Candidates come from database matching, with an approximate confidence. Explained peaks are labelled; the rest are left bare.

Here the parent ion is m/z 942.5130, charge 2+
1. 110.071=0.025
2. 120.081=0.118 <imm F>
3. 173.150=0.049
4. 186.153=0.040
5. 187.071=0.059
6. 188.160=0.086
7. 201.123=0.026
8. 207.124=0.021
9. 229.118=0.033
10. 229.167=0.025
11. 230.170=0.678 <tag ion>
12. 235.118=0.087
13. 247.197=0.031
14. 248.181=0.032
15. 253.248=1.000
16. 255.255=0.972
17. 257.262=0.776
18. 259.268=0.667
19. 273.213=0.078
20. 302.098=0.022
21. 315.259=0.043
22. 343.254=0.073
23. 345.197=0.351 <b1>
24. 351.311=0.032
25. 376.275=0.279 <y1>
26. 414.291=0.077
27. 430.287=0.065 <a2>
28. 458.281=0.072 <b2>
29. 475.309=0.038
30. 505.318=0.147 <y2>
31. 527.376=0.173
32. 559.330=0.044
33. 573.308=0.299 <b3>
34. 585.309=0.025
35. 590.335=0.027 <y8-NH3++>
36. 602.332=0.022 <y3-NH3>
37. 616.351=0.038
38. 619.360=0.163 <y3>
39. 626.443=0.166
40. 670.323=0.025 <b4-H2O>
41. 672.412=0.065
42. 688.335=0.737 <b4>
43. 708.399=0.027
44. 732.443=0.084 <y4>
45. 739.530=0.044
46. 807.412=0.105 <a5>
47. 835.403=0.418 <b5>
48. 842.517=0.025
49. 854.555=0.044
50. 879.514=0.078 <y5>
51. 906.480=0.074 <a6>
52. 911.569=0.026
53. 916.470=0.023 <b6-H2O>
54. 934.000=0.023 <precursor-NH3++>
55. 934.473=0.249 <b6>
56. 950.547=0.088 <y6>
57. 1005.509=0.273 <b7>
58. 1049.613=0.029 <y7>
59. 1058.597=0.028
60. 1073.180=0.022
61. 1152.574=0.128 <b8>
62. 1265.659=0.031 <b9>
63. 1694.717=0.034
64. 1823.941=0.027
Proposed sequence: [+229.1629]-DLDDFVAFINEK[+229.1629] (very high, 99%)
Modifications: a TMT 6/10/11-plex tag on the N-terminus and a TMT 6/10/11-plex tag on K12
Chemical formula: C81[13C]8H136N16[15N]2O26
Calculated mass: 1883.0082 Da
Error: +1.7 ppm
Intensity explained: 47%
Bonds covered: 11 of 11
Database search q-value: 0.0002
Protein's organism: Pisum sativum
Neutral mass: 1883.011 Da

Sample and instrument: Species sampled: Lathyrus oleraceus subsp. oleraceus. Cleavage enzyme: trypsin. Instrument used: Q Exactive.